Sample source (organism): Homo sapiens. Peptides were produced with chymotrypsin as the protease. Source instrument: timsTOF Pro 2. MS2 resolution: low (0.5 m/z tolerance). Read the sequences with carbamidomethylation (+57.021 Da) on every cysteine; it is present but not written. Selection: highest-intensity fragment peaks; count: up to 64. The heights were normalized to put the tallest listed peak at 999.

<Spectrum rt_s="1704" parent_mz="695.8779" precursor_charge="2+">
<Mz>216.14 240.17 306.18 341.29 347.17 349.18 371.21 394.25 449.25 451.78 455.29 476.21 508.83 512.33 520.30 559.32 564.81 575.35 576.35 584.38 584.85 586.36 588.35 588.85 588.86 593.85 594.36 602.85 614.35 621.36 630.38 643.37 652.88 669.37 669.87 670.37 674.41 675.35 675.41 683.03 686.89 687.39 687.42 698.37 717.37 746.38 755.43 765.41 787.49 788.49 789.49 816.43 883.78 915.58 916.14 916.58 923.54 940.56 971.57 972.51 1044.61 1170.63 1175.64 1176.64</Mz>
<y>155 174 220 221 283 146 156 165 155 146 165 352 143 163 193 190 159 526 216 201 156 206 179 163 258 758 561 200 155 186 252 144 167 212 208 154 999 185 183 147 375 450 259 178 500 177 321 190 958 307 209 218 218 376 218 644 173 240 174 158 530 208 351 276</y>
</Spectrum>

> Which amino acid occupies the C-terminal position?
W, that is, tryptophan.

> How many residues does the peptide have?
It contains 11 residues.

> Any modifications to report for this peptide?
None.

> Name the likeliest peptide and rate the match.
SQMEKIVRITW
Certainty: confident, 99%

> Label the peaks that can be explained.
b2 at 216.14; y2 at 306.18; b3 at 347.17; y6(2+) at 394.25; b4 at 476.21; y4 at 575.35; y4 iso1 at 576.35; b5-18 at 586.36; y9(2+) at 588.35; b10(2+) at 593.85; y5 at 674.41; y5 iso1 at 675.35; prec-18(2+) at 686.89; b6 at 717.37; y6 at 787.49; y6 iso1 at 788.49; b7 at 816.43; y7 at 915.58; y8 at 1044.61; y9 at 1175.64; y9 iso1 at 1176.64

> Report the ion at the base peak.
At m/z 674.41: y5, corresponding to the last 5 residues (VRITW), charge 1+.